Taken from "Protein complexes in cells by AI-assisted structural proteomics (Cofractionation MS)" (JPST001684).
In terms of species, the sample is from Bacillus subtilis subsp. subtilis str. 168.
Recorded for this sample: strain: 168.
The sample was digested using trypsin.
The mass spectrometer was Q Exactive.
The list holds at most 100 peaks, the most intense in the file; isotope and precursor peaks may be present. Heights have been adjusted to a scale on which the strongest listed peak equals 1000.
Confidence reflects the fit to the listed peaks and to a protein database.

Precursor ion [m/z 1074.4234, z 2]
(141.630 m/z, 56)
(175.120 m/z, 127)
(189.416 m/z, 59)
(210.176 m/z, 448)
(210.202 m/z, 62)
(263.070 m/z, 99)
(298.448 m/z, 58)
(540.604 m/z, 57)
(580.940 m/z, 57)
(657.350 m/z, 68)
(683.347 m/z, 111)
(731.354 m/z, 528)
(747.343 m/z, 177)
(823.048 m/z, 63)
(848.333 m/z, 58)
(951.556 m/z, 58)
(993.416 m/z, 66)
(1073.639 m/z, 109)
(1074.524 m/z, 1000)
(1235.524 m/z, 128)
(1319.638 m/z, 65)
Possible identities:
* M[Oxidation]DENMEFLEM[Oxidation]DPEMAQR, probability 75%
* M[Oxidation]DENMEFLEMDPEM[Oxidation]AQR, probability 5%
* MDENM[Oxidation]EFLEM[Oxidation]DPEMAQR, probability 5%
Observed mass: 2146.832 Da
Assigned peaks for the leading candidate: 175.12 y1+, 263.07 b2+, 731.35 y6+, 993.42 y8+